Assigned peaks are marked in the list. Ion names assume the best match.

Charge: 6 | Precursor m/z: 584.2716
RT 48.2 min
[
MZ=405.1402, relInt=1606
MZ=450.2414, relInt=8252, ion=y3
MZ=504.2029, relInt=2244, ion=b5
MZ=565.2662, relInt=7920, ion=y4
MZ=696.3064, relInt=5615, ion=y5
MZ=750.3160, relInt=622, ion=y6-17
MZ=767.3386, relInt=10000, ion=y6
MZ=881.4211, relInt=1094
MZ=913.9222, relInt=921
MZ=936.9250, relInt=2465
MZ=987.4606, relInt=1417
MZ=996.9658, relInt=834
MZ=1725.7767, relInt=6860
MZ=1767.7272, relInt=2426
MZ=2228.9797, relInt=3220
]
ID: MGDVTPASDLHHPFHLHGYDFFVIAMDQFR (confidence 0.60) or other (confidence 0.40)
Measured neutral mass: 3499.586 Da

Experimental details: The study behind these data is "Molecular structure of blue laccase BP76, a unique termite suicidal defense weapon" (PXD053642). Species: Neocapritermes taracua. Proteins were cut into peptides with trypsin. Mass spectrometer: timsTOF SCP.